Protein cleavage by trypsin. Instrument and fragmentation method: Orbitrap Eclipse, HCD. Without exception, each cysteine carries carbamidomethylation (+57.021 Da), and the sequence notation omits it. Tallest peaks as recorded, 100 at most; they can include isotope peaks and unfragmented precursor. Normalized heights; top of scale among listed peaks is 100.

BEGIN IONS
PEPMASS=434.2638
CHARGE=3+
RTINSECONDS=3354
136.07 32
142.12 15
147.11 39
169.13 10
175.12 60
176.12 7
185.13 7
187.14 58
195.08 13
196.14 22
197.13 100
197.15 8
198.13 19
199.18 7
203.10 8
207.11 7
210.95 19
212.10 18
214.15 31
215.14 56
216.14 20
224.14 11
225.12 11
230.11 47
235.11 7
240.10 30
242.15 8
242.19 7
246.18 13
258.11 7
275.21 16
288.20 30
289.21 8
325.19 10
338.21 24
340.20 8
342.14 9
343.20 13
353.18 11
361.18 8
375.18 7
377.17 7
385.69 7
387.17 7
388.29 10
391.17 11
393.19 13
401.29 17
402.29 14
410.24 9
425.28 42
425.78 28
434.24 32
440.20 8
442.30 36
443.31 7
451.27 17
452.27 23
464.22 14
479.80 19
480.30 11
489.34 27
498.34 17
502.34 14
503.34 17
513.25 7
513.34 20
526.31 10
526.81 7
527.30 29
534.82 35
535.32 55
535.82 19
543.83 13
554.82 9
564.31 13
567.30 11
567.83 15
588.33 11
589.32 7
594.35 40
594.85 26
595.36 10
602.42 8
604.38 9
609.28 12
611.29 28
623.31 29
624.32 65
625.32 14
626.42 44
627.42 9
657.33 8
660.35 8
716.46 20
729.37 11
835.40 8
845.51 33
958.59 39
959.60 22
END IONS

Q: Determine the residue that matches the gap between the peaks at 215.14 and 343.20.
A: Here the gap is 128.06, a match for glutamine (Q) with its residue mass of 128.06.

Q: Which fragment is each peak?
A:
m/z 147.11: y1
m/z 187.14: a2
m/z 197.13: b2-H2O
m/z 198.13: b2-H2O M+1
m/z 215.14: b2
m/z 216.14: b2 M+1
m/z 275.21: y2
m/z 325.19: b3-H2O
m/z 343.20: b3
m/z 388.29: y3
m/z 479.80: y8 2+
m/z 480.30: y8 2+ M+1
m/z 489.34: y4
m/z 534.82: y9-H2O 2+
m/z 535.32: y9-NH3 2+
m/z 535.82: y9-NH3 2+ M+1
m/z 543.83: y9 2+
m/z 594.35: y10 2+
m/z 594.85: y10 2+ M+1
m/z 595.36: y10 2+ M+2
m/z 602.42: y5
m/z 716.46: y6
m/z 845.51: y7
m/z 958.59: y8
m/z 959.60: y8 M+1

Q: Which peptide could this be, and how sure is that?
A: ITQLENLTLKK
Posterior probability: 99%
Other candidates: n/a